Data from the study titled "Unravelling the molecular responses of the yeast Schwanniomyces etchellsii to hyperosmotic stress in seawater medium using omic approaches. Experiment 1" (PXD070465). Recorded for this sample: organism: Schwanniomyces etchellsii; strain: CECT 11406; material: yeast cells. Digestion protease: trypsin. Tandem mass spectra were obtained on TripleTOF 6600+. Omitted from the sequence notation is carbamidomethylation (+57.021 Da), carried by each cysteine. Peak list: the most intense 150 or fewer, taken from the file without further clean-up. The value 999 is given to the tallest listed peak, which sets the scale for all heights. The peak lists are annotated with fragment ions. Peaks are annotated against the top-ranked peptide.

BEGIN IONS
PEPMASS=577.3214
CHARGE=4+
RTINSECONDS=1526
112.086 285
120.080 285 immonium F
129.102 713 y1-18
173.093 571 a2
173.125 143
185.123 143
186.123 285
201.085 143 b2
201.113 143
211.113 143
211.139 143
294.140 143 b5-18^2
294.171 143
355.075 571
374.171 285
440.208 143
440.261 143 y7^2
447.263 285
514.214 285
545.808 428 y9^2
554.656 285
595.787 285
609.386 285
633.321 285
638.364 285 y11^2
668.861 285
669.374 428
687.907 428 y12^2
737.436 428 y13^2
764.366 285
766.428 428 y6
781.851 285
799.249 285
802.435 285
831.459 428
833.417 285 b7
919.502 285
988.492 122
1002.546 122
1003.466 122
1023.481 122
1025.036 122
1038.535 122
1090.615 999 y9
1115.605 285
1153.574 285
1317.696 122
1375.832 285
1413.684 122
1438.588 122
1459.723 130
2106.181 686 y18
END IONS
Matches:
* AEFEKDLVVGKPNLETYIIK: 0.90
Elemental formula: C107H172N24O32
Monoisotopic mass: 2305.2569 Da
Explained intensity: 40%
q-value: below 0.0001
Order not shown by the fragments: A1-E2, F3-L7, G10-K11, P12-N13, E15-K20